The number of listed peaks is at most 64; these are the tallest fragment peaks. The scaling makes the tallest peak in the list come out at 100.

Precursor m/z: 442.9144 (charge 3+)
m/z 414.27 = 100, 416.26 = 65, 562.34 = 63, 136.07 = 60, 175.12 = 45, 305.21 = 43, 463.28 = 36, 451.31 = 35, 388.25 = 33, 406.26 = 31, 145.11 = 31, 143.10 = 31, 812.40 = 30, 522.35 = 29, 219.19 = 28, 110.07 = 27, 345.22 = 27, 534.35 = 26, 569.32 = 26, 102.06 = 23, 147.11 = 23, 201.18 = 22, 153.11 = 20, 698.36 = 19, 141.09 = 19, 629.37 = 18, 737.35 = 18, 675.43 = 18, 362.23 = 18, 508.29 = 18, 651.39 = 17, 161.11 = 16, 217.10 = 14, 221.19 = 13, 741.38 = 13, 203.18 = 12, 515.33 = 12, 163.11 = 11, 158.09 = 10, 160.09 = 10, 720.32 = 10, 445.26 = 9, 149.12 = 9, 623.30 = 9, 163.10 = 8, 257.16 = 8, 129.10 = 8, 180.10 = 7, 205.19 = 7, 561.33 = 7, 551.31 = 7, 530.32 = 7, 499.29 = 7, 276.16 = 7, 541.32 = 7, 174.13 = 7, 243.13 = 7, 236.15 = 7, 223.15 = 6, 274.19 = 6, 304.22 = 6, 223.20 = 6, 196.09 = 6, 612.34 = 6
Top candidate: [iTRAQ8plex]-TYENVAAVR
Confidence: 0.99
Other candidates: -
Modified residues: an iTRAQ 8-plex tag on the N-terminus; Molecular formula: C51[13C]7H95N16[15N]O18; Precursor mass error: -2.4 ppm; Explained intensity: 36%; Cleavages seen: 8 of 8; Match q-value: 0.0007; Order not fixed by the main ion series: none
Marked peaks: y4 = 416.26 | immonium Y = 136.07 | y1 = 175.12 | whole tag = 305.21 | b1 = 406.26 | b4 = 812.40 | y3 = 345.22 | b2 = 569.32 | immonium E = 102.06 | b3 = 698.36 | y6 = 629.37 | y7-NH3 = 741.38 | y5 = 515.33 | y1-NH3 = 158.09 | y2-NH3 = 257.16 | b2-H2O = 551.31 | a2 = 541.32 | y2 = 274.19 | y6-NH3 = 612.34

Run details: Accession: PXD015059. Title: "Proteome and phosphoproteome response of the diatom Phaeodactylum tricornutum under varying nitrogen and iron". Source species: Phaeodactylum tricornutum. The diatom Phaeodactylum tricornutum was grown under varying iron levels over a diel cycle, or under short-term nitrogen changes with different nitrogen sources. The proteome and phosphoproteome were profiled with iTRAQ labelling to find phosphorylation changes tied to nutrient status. Conditions of this sample: material: cells. The proteins had been digested by trypsin. Note that the instrument was LTQ Orbitrap Velos.